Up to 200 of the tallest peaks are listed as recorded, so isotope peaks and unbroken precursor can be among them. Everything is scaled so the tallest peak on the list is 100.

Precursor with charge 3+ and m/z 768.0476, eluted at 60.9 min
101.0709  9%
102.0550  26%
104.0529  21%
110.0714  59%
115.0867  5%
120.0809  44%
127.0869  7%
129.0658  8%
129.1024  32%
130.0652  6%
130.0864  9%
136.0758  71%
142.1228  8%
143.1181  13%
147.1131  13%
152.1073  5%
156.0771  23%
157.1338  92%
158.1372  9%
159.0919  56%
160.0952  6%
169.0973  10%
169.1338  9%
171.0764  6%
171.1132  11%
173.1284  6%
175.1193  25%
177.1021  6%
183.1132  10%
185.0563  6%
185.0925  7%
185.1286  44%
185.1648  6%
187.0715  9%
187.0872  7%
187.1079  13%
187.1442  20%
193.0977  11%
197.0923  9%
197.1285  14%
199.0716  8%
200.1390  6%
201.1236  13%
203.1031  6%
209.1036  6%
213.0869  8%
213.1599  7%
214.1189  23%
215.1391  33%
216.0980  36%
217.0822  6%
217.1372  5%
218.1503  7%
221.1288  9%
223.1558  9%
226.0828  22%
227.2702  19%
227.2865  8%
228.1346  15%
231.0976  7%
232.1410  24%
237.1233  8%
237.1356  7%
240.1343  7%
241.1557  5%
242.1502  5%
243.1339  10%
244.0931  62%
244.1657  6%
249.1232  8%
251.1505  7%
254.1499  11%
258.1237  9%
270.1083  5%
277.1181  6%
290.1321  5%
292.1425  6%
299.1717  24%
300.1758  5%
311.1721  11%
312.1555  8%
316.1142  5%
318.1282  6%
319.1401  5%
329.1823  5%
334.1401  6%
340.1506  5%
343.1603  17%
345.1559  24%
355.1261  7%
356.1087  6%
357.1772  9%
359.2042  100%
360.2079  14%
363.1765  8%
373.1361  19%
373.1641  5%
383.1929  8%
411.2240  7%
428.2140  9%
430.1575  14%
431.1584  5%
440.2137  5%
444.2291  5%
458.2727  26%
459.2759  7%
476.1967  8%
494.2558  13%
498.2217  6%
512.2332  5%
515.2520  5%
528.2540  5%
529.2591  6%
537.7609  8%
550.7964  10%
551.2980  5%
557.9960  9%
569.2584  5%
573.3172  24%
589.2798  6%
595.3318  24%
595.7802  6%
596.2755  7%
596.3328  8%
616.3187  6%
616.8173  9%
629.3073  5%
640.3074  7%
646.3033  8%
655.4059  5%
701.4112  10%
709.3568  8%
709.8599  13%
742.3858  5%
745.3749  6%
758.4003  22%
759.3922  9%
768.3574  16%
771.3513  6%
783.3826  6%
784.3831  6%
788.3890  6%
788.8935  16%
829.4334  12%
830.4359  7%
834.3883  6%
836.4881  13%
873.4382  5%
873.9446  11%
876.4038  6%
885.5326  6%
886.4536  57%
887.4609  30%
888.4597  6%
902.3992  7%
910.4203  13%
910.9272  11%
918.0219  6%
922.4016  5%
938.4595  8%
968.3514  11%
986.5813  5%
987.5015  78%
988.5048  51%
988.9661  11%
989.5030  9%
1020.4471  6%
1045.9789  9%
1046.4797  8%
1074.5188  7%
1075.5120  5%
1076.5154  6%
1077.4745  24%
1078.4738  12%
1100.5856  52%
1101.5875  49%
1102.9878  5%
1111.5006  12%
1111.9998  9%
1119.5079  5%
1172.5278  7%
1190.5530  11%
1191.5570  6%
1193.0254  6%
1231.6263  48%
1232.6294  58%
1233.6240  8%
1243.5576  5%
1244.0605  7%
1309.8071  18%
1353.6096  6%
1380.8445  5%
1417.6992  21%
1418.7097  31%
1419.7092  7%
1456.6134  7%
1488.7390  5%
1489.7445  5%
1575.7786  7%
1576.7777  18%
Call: ALNEEGISAWMLTGAYHVPSR
Confidence: confident
Not ruled out: nothing close
Mods: none
Mass error: -0.1 ppm
Matched intensity: 62%
Bond coverage: 17 of 20
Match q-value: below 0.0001
Order taken from the database: A1-L2, G6-I7, P19-S20
Assignments: 101.0709 is internal GA-CO | 102.0550 is E immonium | 104.0529 is M immonium | 110.0714 is H immonium | 129.0658 is internal GA | 136.0758 is Y immonium | 143.1181 is internal GI-CO | 157.1338 is a2 | 158.1372 is a2 iso1 | 159.0919 is W immonium | 160.0952 is W immonium iso1 | 169.1338 is internal VP-CO | 171.1132 is internal GI | 173.1284 is internal IS-CO | 175.1193 is y1 | 183.1132 is internal IS-H2O | 185.0925 is internal PS | 185.1286 is b2 | 187.0715 is internal EG | 187.1442 is internal LT-CO | 197.1285 is internal VP | 200.1390 is internal LN-CO | 201.1236 is internal IS | 215.1391 is internal LT | 216.0980 is internal NE-CO | 221.1288 is y4-NH3^2+ | 226.0828 is internal NE-H2O | 228.1346 is internal LN | 237.1356 is internal HV | 244.0931 is internal NE | 258.1237 is internal AW | 290.1321 is internal WM-CO | 299.1717 is b3 | 300.1758 is b3 iso1 | 316.1142 is internal EEG | 318.1282 is internal WM | 329.1823 is internal GISA | 345.1559 is internal SAW | 355.1261 is internal NEE-H2O | 357.1772 is internal LNE | 359.2042 is y3 | 360.2079 is y3 iso1 | 373.1361 is internal NEE | 428.2140 is b4 | 430.1575 is internal NEEG | 431.1584 is internal NEEG iso1 | 458.2727 is y4 | 459.2759 is y4 iso1 | 476.1967 is internal SAWM | 494.2558 is y9^2+ | 550.7964 is y10^2+ | 551.2980 is y10^2+ iso1 | 595.3318 is y5 | 596.3328 is y5 iso1 | 616.3187 is y11^2+ | 616.8173 is y11^2+ iso1 | 709.3568 is y12^2+ | 709.8599 is y12^2+ iso1 | 758.4003 is y6 | 788.3890 is y14^2+ | 829.4334 is y7 | 830.4359 is y7 iso1 | 873.4382 is y16^2+ | 873.9446 is y16^2+ iso1 | 886.4536 is y8 | 887.4609 is y8 iso1 | 888.4597 is y8 iso2 | 987.5015 is y9 | 988.5048 is y9 iso1 | 989.5030 is y9 iso2 | 1100.5856 is y10 | 1101.5875 is y10 iso1 | 1231.6263 is y11 | 1232.6294 is y11 iso1 | 1233.6240 is y11 iso2 | 1417.6992 is y12 | 1418.7097 is y12 iso1 | 1419.7092 is y12 iso2 | 1488.7390 is y13 | 1489.7445 is y13 iso1 | 1575.7786 is y14

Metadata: Digested with trypsin. For these spectra the fragmentation method was HCD.